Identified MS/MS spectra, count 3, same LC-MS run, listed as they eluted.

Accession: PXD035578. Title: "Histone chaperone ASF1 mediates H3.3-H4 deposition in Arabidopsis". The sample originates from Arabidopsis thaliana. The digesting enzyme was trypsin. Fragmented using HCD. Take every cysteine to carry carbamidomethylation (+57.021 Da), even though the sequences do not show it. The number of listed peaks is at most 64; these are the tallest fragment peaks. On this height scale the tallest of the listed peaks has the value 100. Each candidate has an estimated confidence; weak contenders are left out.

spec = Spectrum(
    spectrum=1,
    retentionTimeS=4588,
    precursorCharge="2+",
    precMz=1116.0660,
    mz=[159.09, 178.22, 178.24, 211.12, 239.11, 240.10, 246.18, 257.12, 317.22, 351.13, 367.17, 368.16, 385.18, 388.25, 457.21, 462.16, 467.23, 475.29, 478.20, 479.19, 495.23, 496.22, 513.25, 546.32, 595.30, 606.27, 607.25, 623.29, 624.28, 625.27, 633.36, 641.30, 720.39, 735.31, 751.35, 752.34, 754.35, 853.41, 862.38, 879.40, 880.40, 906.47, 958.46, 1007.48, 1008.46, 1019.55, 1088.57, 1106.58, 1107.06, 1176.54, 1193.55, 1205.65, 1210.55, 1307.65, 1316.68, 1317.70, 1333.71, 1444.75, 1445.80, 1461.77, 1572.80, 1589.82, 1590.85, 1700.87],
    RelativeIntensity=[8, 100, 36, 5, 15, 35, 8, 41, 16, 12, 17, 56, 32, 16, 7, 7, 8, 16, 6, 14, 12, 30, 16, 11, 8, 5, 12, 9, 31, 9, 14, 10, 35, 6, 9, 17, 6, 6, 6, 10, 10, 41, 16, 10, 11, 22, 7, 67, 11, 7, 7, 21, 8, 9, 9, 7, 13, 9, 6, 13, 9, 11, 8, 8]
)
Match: [Gln->pyro-Glu]-QQQQQQQQFFLQRNRSR
P(correct): 85%
Peaks accounted for:
b2: 240.10
b3: 368.16
b4: 496.22
b5: 624.28
b6: 752.34
b7: 880.40
b8: 1008.46
y11-H2O: 1461.77
y12-NH3: 1590.85
b3-NH3: 351.13
b4-H2O: 478.20
b4-NH3: 479.19
b5-H2O: 606.27
b5-NH3: 607.25
b6-NH3: 735.31
b7-H2O: 862.38
prec-H2O²⁺: 1107.06
int QQQ: 385.18
int QQQQ: 513.25

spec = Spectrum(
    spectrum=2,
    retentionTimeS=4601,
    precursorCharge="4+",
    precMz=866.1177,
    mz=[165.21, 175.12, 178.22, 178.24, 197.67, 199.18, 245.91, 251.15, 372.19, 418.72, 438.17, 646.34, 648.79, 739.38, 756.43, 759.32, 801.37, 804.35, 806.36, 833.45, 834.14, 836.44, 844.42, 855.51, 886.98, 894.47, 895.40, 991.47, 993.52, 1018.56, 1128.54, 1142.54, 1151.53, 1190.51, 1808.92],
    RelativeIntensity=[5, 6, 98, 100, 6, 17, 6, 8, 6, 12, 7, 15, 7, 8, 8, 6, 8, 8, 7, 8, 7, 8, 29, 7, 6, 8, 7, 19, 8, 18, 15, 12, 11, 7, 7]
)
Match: LHYANCSTYNADFDGDEM[Oxidation]NVHFPQDEISR
P(correct): 90%
Peaks accounted for:
y1: 175.12
y7: 844.42
y8: 991.47
y9: 1128.54
y15²⁺: 895.40
b2: 251.15
b6: 759.32

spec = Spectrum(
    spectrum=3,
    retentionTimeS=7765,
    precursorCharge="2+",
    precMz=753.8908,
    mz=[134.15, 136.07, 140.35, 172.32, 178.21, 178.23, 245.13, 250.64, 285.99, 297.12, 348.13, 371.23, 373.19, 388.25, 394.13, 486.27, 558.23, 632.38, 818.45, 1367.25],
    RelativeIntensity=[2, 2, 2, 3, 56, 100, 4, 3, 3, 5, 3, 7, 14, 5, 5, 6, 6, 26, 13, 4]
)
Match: EANNFLWPFQLK
P(correct): 90%
Peaks accounted for:
y3: 388.25
y5: 632.38
y6: 818.45
y3-NH3: 371.23
b3-H2O: 297.12
b5-H2O: 558.23
int PFQ: 373.19
int PFQL: 486.27